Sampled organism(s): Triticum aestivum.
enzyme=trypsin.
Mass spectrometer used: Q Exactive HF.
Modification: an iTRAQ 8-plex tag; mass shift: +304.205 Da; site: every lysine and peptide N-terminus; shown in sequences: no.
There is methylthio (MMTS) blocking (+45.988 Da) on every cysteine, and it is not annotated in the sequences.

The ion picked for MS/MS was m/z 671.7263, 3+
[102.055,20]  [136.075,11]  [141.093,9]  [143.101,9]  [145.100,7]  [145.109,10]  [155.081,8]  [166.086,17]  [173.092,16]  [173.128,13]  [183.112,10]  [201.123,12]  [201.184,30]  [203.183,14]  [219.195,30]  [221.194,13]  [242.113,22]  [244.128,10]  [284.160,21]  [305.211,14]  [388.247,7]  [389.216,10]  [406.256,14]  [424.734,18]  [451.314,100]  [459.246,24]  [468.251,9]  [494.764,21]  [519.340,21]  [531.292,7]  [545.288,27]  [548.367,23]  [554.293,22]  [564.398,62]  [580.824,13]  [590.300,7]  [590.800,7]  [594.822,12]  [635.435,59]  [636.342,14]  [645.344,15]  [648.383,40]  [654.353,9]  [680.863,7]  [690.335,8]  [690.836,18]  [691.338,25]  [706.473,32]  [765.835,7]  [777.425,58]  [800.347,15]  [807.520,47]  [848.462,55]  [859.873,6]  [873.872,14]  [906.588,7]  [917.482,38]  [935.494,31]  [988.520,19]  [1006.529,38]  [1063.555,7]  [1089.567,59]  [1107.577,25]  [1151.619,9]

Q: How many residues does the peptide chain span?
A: A total of 14 residues.

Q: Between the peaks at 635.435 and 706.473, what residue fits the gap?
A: The residue mass of alanine (A) is 71.037, which matches the gap of 71.038.

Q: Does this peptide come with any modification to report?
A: No, none to report.

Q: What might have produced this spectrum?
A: TLEEASATVTAALK
P(correct): 99%
Could also be: n/a

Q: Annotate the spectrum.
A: y1 = 451.314 | y2 = 564.398 | y3 = 635.435 | y4 = 706.473 | y5 = 807.520 | y6 = 906.588 | b1 = 406.256 | b2 = 519.340 | b3 = 648.383 | b4 = 777.425 | b5 = 848.462 | b6 = 935.494 | b7 = 1006.529 | b8 = 1107.577 | b6-H2O = 917.482 | b7-H2O = 988.520 | b8-H2O = 1089.567 | AT-H2O internal = 155.081 | AT internal = 173.092 | TV-CO internal = 173.128 | TV-H2O internal = 183.112 | TV internal = 201.123 | TAA internal = 244.128 | immonium E = 102.055 | cleaved tag = 305.211

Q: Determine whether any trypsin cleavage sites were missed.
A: The peptide contains none.